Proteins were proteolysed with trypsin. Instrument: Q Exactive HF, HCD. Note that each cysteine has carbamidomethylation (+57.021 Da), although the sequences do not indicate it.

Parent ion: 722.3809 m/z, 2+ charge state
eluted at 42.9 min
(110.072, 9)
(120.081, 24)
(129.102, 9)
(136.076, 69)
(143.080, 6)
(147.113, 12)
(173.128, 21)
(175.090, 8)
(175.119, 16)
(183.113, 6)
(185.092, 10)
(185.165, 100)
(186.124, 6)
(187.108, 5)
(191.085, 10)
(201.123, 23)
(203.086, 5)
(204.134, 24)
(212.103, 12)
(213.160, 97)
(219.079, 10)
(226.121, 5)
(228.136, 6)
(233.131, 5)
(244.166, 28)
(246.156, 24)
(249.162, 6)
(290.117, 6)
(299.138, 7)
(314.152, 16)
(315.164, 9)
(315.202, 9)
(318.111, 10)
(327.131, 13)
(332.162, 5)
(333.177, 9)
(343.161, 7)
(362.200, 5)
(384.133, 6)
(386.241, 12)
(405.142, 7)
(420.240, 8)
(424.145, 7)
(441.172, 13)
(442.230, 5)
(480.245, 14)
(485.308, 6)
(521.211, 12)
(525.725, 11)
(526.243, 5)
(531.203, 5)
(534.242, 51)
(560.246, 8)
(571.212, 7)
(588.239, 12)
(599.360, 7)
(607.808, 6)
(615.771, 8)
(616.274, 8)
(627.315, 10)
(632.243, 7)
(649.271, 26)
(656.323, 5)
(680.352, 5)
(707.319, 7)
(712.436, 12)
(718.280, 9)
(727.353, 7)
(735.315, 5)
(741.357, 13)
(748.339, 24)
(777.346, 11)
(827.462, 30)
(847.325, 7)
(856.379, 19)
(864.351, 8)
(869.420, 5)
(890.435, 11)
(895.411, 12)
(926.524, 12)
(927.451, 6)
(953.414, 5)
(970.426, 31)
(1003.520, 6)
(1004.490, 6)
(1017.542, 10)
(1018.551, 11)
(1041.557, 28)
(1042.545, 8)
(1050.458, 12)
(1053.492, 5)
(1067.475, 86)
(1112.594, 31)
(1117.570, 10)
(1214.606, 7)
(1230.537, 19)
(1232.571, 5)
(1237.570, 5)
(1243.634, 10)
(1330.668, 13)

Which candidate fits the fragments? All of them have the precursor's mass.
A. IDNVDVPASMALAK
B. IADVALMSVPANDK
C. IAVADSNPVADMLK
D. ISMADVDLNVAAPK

Best fit: D
Count of matched b and y ions: 5 for A, 2 for B, 2 for C and 14 for D.

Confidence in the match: 99%
Peak identities:
- 129.102: y1-H2O
- 147.113: y1
- 173.128: a2
- 183.113: b2-H2O
- 201.123: b2
- 244.166: y2
- 314.152: b3-H2O
- 315.202: y3
- 332.162: b3
- 386.241: y4
- 485.308: y5
- 712.436: y7
- 827.462: y8
- 926.524: y9
- 1041.557: y10
- 1112.594: y11
- 1243.634: y12
- 1330.668: y13
Probable second peptide in the scan: VLYPNDNFFEGK/2 at m/z 721.84, with y2 204.134, b2 213.160, y3 333.177, y4 480.245, y5 627.315, y6 741.357, y7 856.379, y8 970.426, y9 1067.475, y10 1230.537